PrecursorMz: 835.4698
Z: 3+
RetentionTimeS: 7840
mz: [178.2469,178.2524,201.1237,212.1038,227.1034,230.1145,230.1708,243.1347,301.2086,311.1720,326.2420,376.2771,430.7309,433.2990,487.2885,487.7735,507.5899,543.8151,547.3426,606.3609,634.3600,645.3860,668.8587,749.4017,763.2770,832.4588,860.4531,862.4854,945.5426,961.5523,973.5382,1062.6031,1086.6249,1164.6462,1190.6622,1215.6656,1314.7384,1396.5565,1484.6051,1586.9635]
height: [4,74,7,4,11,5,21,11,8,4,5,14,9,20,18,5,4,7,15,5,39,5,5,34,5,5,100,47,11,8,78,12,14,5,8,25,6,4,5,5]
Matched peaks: 860.4531 is b_5, 973.5382 is b_6, 862.4854 is y_6, 634.3600 is b_3, 749.4017 is y_5, 1215.6656 is b_8, 230.1708 is tag ion, 433.2990 is y_2, 487.2885 is b_2, 547.3426 is y_3, 376.2771 is y_1, 1086.6249 is b_7, 1062.6031 is y_8, 227.1034 is int. PE, 243.1347 is int. EI, 945.5426 is a_6, 301.2086 is b_1, 961.5523 is y_7, 1190.6622 is y_10, 201.1237 is int. TV, 1314.7384 is b_9, 230.1145 is int. GAT, 606.3609 is a_3, 832.4588 is a_5, 212.1038 is int. GAT-18
Likeliest peptide: [+229.1629]-AWFPEIIEVGATVLDSNGK[+229.1629]
Estimated confidence: 99%
Mods: a TMT 6/10/11-plex tag on the N-terminus and a TMT 6/10/11-plex tag on K19; Backbone bonds with an ion: 15 of 18; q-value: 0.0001; Source protein: Exonuclease RNase T and DNA polymerase III (Dhaf_2950, B8FYQ0); Species: Desulfitobacterium hafniense; Precursor neutral mass: 2503.388 Da; Order not fixed by the main ion series: P4-E5, G10-A11, D15-S16

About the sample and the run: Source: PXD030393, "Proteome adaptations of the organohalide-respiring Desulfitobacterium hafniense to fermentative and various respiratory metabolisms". The sample was obtained from Desulfitobacterium hafniense DCB-2. Experimental condition: strain: DCB-2; material: cells; extract: OFF-Gel peptide fraction; fraction: 01. The sample was digested using trypsin. Instrument: Orbitrap Fusion Lumos (fragmentation by HCD).